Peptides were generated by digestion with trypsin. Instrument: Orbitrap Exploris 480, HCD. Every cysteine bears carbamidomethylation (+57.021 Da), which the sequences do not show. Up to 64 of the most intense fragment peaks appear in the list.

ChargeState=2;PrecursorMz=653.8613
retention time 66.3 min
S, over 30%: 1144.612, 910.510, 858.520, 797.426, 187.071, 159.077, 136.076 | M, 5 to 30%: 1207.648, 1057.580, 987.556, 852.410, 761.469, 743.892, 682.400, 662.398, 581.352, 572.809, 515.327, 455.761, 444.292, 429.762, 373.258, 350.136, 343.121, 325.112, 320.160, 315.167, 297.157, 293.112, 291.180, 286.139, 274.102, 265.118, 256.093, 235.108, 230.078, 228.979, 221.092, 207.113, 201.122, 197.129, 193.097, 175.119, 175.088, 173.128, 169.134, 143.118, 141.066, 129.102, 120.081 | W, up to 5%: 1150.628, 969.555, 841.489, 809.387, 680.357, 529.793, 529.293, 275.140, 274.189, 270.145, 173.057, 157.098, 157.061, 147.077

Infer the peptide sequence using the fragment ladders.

The precursor ion (m/z 653.8613, charge 2+) has a neutral mass of 1305.708 Da.

y ladder, starting at 19.018 for water plus a proton, read from the C-terminus:
y1 175.119: +156.101 = R
y? 515.327: +340.208 = a gap that this step does not resolve
y? 662.398: +147.071 = F
y? 761.469: +99.071 = V
y? 858.520: +97.051 = P
y? 987.556: +129.036 = E
y? 1150.628: +163.072 = Y
y? 1207.648: +57.020 = G
From: last y ion; to: whole peptide (MH+); difference: 99.07 = V

b ions, from the N-terminus, starting at a proton (1.007):
b? 157.098: +156.091 = a gap consistent with R, or G + V
b? 320.160: +163.062 = Y

That gives VGYEPVF[340.208]R; these steps do not settle the rest.

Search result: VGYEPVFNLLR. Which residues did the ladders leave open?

- NLL: calculated 340.211, observed 340.208
Peptide mass: 1305.708 Da (calculated).

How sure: secure, 99%
Marked peaks:
- 175.119: y1
- 515.327: y4
- 662.398: y5
- 761.469: y6
- 858.520: y7
- 429.762: y7++
- 987.556: y8
- 1150.628: y9
- 1207.648: y10
- 157.098: b2
- 320.160: b3
- 841.489: y7-NH3
- 969.555: y8-H2O
- 129.102: a2
- 350.136: int(GYE)
- 120.081: imm. F
- 136.076: imm. Y
Likely interfering peptide: DASSLGDGLSFLDTHAVVR, 3+, precursor 654.00. Ions: b2 187.071, b3 274.102, y2 274.189, y3 373.258, y4 444.292, y5 581.352, y6 682.400, y7 797.426, y8 910.510, y9 1057.580, y10 1144.612